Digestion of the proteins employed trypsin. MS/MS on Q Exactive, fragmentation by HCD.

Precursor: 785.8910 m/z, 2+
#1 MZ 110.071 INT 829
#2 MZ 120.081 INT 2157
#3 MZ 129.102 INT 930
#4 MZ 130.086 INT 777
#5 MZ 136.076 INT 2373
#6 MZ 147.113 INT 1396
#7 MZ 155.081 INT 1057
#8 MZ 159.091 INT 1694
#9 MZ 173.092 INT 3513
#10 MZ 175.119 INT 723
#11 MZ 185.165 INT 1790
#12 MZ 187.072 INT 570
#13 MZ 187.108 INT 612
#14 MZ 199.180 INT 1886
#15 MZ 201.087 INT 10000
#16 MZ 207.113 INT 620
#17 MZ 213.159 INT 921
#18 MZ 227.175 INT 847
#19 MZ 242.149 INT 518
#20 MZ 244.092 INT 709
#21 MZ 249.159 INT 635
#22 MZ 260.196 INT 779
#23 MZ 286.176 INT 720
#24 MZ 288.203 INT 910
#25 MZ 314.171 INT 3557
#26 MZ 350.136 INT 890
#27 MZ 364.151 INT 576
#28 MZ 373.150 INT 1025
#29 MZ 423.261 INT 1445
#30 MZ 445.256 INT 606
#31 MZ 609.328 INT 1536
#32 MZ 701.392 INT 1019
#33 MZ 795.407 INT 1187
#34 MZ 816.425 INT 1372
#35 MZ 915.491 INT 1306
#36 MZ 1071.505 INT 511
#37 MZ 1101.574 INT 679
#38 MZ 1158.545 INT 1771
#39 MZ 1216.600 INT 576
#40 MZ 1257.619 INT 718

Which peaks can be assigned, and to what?
147.113 [y1], 260.196 [y2], 423.261 [y3], 609.328 [y5], 795.407 [y6], 1071.505 [y8], 1158.545 [y9], 1257.619 [y10], 201.087 [b2], 314.171 [b3], 129.102 [y1-H2O], 130.086 [y1-NH3], 173.092 [a2], 286.176 [a3], 185.165 [IV-CO internal], 187.072 [GE internal], 187.108 [VS internal], 213.159 [IV internal], 350.136 [GEY internal], 364.151 [SFE internal], 373.150 [EWG internal], 120.081 [imm(F)], 136.076 [imm(Y)], 159.091 [imm(W)]

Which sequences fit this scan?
{"AEIVSFEWGEYLK": "secure"}

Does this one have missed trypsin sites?
Zero missed sites.

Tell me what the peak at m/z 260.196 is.
What appears at m/z 260.196 is y2, namely the last 2 residues (LK), charge 1+.

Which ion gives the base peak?
Identity of m/z 201.087: b2 - the first 2 residues (AE), charge 1+.